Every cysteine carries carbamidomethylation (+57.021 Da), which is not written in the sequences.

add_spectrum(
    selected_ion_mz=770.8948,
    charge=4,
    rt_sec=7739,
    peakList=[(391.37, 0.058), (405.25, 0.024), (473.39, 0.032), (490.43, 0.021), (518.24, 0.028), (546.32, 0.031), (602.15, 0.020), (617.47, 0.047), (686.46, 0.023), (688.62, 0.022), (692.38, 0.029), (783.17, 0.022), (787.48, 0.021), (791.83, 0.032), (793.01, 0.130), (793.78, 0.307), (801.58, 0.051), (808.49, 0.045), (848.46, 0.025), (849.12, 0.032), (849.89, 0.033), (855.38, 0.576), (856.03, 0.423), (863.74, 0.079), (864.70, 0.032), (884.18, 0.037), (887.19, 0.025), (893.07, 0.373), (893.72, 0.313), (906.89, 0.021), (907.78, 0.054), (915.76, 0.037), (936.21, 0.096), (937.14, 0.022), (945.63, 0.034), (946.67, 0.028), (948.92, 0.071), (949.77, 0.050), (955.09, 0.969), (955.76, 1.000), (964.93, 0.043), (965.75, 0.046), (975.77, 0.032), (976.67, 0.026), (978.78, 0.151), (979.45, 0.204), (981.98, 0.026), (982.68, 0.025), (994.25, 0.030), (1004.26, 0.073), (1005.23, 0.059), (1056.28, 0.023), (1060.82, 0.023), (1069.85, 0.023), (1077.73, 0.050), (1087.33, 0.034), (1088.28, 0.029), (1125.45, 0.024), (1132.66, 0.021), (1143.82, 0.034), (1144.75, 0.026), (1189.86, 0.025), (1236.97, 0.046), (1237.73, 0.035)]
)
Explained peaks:
y3	391.37
y4	490.43
y7	808.49
y8	945.63
y18++	1004.26
y22+++	793.01
y23+++	855.38
y24+++	893.07
y25+++	936.21
y26+++	955.09
b4	405.25
b5	518.24
y27+++ or b27+++	978.78
Peptide: FAGELWGAEIGHSPLDVVAWHGNFVPFK 99%
Chemical formula: C148H206N36O37
Calculated mass: 3079.5345 Da
Precursor error: +5.1 ppm
Explained intensity: 40%
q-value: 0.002
From protein: Homogentisate 1,2-dioxygenase (hmgA, Q6MIH3)
Location: 256-283
Taxon: Bdellovibrio bacteriovorus
Residues the ladder does not order: F1-A2, G7-I10, G11-W20, G22-F24, P26-K28

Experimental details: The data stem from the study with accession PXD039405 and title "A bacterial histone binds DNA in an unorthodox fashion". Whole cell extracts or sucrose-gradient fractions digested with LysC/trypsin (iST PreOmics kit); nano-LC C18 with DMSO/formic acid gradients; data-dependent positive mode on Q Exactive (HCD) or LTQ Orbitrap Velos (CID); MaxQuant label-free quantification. Sample details: organism: Bdellovibrio bacteriovorus; material: cells; extract: sucrose gradient top fraction (soluble cytosolic proteins); method: LTQ Orbitrap Velos, CID, 120 min stepped gradient. Proteolysis was carried out with trypsin. Ion dissociation was performed by CID. Expect fragment mass errors of up to 0.5 m/z.